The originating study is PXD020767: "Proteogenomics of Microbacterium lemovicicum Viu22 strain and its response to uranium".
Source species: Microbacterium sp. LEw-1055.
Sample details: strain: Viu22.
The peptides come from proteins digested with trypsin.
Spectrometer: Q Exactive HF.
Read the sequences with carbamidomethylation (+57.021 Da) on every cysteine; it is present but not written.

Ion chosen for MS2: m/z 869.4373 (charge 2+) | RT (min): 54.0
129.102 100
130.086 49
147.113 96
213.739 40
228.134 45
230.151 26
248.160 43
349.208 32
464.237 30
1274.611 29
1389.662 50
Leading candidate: VQSIADREIFDDTTK
Confidence in the match: 90%
Modified residues: none
Molecular formula: C74H120N20O28
Calculated monoisotopic mass: 1736.8581 Da
Mass error: +1.1 ppm
Backbone bonds with an ion: 5 of 14
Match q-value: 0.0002
From protein: Succinate dehydrogenase iron-sulfur subunit (NMQ05_06185, A0ACD4B9V7)
Protein positions: 152-166
Peak assignments: 129.102 y1-H2O+ | 130.086 y1-NH3+ | 147.113 y1+ | 228.134 b2+ | 230.151 y2-H2O+ | 248.160 y2+ | 349.208 y3+ | 464.237 y4+ | 1389.662 b12+